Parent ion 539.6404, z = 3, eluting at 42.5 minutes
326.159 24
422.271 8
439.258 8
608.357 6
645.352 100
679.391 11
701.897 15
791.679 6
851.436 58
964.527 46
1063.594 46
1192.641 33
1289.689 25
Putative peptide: ITIPEVLGDAWFKK (confidence 99%)
PTMs: none
Molecular formula: C78H121N17O20
Theoretical neutral mass: 1615.8974 Da
Mass error: +1.2 ppm
Explained intensity: 92%
Bond coverage: 9 of 13
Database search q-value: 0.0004
Observed mass: 1615.899 Da
Annotation:
326.159 24 ?
422.271 8 y3
439.258 8 int(IPEV)
608.357 6 y4
645.352 100 y11^2
679.391 11 y5
701.897 15 y12^2
791.679 6 ?
851.436 58 y7
964.527 46 y8
1063.594 46 y9
1192.641 33 y10
1289.689 25 y11

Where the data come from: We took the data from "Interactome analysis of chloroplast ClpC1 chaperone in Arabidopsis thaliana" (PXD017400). Organism(s): Arabidopsis thaliana. Recorded for this sample: material: rosette leaf, StrepTactin affinity eluate. Proteolysis was carried out with trypsin. What were the spectra measured on? Q Exactive.